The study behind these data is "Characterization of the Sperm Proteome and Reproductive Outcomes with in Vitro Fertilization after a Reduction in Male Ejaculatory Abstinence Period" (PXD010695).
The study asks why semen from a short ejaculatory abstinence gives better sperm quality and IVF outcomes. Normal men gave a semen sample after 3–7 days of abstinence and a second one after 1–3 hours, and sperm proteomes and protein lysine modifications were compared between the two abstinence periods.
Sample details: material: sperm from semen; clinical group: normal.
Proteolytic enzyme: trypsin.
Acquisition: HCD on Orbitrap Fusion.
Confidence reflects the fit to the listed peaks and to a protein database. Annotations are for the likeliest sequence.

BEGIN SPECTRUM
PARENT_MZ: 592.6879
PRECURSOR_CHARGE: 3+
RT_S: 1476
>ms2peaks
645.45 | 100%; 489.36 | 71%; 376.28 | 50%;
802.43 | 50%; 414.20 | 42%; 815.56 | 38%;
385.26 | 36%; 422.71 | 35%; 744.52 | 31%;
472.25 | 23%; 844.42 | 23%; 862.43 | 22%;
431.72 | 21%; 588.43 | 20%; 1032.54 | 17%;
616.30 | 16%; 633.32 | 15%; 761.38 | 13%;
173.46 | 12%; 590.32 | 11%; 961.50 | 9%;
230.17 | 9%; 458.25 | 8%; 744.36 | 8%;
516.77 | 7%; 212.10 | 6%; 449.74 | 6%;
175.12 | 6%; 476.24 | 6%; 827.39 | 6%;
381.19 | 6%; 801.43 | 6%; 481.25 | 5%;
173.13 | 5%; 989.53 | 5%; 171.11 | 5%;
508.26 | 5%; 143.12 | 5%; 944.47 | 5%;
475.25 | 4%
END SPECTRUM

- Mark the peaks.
  m/z 376.28: y1+ +K(tmt)
m/z 489.36: y2+ +I
m/z 588.43: y3+ +V
m/z 645.45: y4+ +G
m/z 744.52: y5+ +V
m/z 815.56: y6+ +A
m/z 476.24: b2+ +(tmt)-DM
m/z 633.32: b3+ +R(cit)
m/z 761.38: b4+ +Q
m/z 381.19: b4++
m/z 862.43: b5+ +T
m/z 431.72: b5++
m/z 961.50: b6+ +V
m/z 481.25: b6++
m/z 1032.54: b7+ +A
m/z 516.77: b7++
m/z 616.30: b3-NH3+
m/z 744.36: b4-NH3+
m/z 844.42: b5-H2O+
m/z 422.71: b5-H2O++
m/z 944.47: b6-NH3+
m/z 472.25: b6-H2O++
m/z 508.26: b7-NH3++
m/z 143.12: int VA-CO
m/z 171.11: int VA
m/z 230.17: intact tag

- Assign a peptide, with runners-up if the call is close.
  (tmt)-DMR(cit)QTVAVGVIK(tmt)
P(correct): 85%

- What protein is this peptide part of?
  Elongation factor 1-alpha 1 (EEF1A1, P68104), residues 428 to 439 (other genes whose proteins hold it: 2).

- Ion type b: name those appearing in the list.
  b2, b3, b4, b5, b6 and b7.

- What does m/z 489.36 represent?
  m/z 489.36 is y2+: the last 2 residues (IK), charge 1+.